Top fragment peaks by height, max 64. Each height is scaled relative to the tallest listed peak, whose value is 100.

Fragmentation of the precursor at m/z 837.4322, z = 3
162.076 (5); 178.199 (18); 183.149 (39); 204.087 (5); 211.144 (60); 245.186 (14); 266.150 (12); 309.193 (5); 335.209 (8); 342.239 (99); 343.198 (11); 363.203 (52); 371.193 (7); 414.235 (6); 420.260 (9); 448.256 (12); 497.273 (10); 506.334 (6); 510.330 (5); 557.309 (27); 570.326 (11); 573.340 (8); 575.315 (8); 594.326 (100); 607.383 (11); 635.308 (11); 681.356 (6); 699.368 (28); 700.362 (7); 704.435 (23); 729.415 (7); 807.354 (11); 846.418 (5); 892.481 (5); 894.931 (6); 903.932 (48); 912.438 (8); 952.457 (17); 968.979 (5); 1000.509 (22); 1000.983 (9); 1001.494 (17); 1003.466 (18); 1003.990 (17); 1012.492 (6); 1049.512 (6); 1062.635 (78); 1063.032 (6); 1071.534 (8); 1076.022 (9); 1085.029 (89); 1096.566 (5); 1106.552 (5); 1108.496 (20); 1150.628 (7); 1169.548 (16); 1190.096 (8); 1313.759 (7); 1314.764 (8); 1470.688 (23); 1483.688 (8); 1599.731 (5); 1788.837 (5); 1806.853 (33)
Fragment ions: [(245.19, "y_2 +LI"), (342.24, "y_3 +P"), (510.33, "y_5 +PA"), (607.38, "y_6 +P"), (704.44, "y_7 +P"), (414.24, "b_4"), (570.33, "b_6 +GV"), (699.37, "b_7 +E"), (1000.51, "b_10 +PGF"), (846.42, "b_16 2+"), (1806.85, "b_17 +D"), (903.93, "b_17 2+"), (952.46, "b_18 2+ +P"), (1000.98, "b_19 2+ +P"), (1049.51, "b_20 2+ +P"), (1085.03, "b_21 2+ +A"), (1190.10, "b_23 2+ +PL"), (681.36, "b_7-H2O"), (1788.84, "b_17-H2O"), (894.93, "b_17-H2O 2+"), (1076.02, "b_21-H2O 2+"), (266.15, "PPA internal"), (343.20, "KDV internal"), (363.20, "PPPA internal"), (371.19, "DVGV internal"), (573.34, "PPPAPL internal")]
Assignment: AKDVGVEPGFPSKDYTDPPPAPLI
Probability correct: 0.99
Competing matches: none found
Elemental formula: C116H176N26O36
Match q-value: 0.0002
Precursor neutral mass: 2509.275 Da
Order not shown by the fragments: A1-V4, G5-V6, P8-F10, P11-T16

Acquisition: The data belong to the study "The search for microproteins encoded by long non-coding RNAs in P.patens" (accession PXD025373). Sample species: Physcomitrium patens. There was no protease digestion in this experiment. How were the spectra acquired? On Q Exactive HF, using HCD.